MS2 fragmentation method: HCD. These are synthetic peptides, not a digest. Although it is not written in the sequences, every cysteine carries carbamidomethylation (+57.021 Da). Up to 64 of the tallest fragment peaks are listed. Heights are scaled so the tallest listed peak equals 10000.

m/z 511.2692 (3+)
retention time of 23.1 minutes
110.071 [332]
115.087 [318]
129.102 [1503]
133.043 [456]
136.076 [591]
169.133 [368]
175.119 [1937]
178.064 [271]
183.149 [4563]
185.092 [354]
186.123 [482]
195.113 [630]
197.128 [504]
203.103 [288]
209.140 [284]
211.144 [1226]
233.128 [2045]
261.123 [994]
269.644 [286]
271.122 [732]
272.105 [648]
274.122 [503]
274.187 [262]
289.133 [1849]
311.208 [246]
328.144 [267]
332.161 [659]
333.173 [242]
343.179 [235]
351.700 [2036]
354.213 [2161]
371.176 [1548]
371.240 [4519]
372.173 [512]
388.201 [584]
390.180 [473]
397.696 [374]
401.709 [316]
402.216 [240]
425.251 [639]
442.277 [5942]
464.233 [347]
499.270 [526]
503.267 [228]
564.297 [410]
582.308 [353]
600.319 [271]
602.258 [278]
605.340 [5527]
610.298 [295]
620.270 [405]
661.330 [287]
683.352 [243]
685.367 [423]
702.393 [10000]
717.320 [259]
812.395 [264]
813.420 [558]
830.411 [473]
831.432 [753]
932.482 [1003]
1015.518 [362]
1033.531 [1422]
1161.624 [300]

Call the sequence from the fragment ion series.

The precursor appears at m/z 511.2692 with charge 3+; its neutral mass is 1530.786 Da.

In the y series, reading runs from the C-terminus and begins at water plus a proton (19.018):
y1 175.119: +156.101 = R
y2 274.187: +99.068 = V
y3 371.240: +97.053 = P
y4 442.277: +71.037 = A
y5 605.340: +163.063 = Y
y6 702.393: +97.053 = P
y7 831.432: +129.039 = E
y8 932.482: +101.050 = T
y9 1033.531: +101.049 = T
y10 1161.624: +128.093 = K
Remainder from the last y ion to MH+: 370.17 = an unread stretch

b ions: N-terminus first, starting mass one proton (1.007):
b2 211.144: +210.137 = perhaps L/I + P (order unknown)
b3 371.176: +160.032 = C(+57.02)
b4 499.270: +128.094 = K
b5 600.319: +101.049 = T
b7 830.411: +230.092 = perhaps E + T, or M + V (order unknown)

Sequence with mass gaps: <210.137>CKTTEPYAPVR.

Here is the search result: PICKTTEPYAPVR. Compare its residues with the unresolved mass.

210.137: PI, 210.137 by calculation
Peptide mass: 1530.786 Da (calculated).

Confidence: very strong
Fragment annotation:
702.393 → y6
442.277 → y4
605.340 → y5
183.149 → a2
371.240 → y3
354.213 → y3-NH3
233.128 → internal PY-CO
351.700 → y6++
175.119 → y1
289.133 → internal CK
371.176 → b3
1033.531 → y9
211.144 → b2
932.482 → y8
261.123 → internal PY
831.432 → y7
332.161 → internal PYA
425.251 → y4-NH3
136.076 → imm. Y
813.420 → y7-H2O
499.270 → b4
197.128 → internal PV
274.122 → internal IC
186.123 → y3++
390.180 → internal CKT
830.411 → b7
133.043 → imm. C(cam)
685.367 → y6-NH3
169.133 → internal PV-CO
1015.518 → y9-H2O
185.092 → internal TT-H2O
582.308 → b5-H2O
464.233 → b8++
1161.624 → y10
203.103 → internal TT
661.330 → y11++
600.319 → b5
812.395 → b7-H2O
274.187 → y2
683.352 → b6-H2O
402.216 → internal ICK
343.179 → a3
503.267 → internal ICKT